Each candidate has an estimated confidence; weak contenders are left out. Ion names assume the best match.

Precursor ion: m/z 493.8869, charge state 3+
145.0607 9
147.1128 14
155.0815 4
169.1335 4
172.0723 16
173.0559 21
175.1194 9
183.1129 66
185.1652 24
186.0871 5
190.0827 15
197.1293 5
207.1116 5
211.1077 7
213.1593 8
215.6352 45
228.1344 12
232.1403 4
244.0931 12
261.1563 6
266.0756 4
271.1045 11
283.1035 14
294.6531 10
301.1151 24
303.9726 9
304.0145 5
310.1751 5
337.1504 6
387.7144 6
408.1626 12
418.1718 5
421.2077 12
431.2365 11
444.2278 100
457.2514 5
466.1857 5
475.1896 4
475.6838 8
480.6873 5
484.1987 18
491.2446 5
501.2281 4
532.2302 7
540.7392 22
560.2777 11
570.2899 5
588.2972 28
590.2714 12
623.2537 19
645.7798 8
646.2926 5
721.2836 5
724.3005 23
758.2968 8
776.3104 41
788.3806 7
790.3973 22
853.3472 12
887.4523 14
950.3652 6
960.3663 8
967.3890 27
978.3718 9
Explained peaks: y2 +HD (271.1045); y3 +H (408.1626); y5 +SQ (623.2537); y6 +T (724.3005); y7 +E (853.3472); y8 +N (967.3890); y8++ (484.1987); y9++ +I (540.7392); y10++ +V (590.2714); b2 +DG (173.0559); b3 +Q (301.1151); y7-H2O++ (418.1718); y8-NH3 (950.3652); y8-H2O++ (475.1896); y8-NH3++ (475.6838); y9-NH3++ (532.2302); b3-H2O (283.1035); a2 (145.0607)
Possible identities:
1. DGQVINETSQHHD, 99%
Mods: none | Monoisotopic mass: 1478.6386 Da | Share of listed intensity explained: 29% | From protein: Vimentin (VIM, P48616) | Protein's organism: Bos taurus | Residues the ladder does not order: D1-G2, S9-Q10, H12-D13

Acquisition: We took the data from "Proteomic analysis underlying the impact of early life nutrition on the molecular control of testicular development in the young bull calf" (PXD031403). The biological source of the sample is Bos taurus. Sample conditions: material: testes parenchyma. Peptides were produced with trypsin as the protease. Run on Q Exactive, fragmented with HCD.